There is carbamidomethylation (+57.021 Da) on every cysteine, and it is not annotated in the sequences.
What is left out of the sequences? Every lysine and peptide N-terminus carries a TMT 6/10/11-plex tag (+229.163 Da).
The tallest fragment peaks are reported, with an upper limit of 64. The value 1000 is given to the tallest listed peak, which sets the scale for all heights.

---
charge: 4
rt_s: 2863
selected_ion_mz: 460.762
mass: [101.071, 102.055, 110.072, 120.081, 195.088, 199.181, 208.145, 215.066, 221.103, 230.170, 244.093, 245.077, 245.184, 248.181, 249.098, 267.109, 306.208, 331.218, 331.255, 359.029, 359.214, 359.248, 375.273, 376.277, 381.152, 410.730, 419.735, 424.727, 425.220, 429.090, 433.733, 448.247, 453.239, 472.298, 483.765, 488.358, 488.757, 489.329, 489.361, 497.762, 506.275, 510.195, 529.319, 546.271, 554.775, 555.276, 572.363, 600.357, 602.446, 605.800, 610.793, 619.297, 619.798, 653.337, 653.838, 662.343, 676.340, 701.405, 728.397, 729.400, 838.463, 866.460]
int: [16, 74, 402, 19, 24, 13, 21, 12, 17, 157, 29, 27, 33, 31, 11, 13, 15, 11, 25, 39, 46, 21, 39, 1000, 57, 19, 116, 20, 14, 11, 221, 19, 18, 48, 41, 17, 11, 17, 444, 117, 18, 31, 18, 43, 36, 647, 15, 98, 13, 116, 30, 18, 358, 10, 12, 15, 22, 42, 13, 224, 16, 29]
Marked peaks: Imm-Q = 101.071, Imm-E = 102.055, Imm-H = 110.072, int. HG = 195.088, intact tag = 230.170, int. GAD = 244.093, int. DE = 245.077, y2++ = 245.184, int. EH-H2O = 249.098, int. EH = 267.109, a1 = 331.218, b1 = 359.214, y1-NH3 = 359.248, y1 = 376.277, int. HGAD = 381.152, b5-H2O++ = 424.727, b5-NH3++ = 425.220, b5++ = 433.733, b6-H2O++ = 453.239, b2 = 472.298, b7-H2O++ = 488.757, y2 = 489.361, b7++ = 497.762, b8-H2O++ = 546.271, b8++ = 555.276, a3 = 572.363, b3 = 600.357, y3 = 602.446, b9-H2O++ = 610.793, b9++ = 619.798, b10++ = 676.340, a4 = 701.405, b4 = 729.400, a5 = 838.463, b5 = 866.460
Sequence: ELQEHGADELLK, 99%
Modified residues: only the fixed ones
From protein: Actin related protein 2/3 complex, subunit 2 (ARPC2, A0A669C0Z2)
Residues: 163-174

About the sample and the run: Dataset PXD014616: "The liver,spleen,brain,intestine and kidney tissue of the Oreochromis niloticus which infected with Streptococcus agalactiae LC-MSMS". Sampled organism(s): Oreochromis niloticus niloticus. Recorded for this sample: fraction: 5. The proteins were cleaved with trypsin. The instrument was Q Exactive, and the fragmentation method was HCD.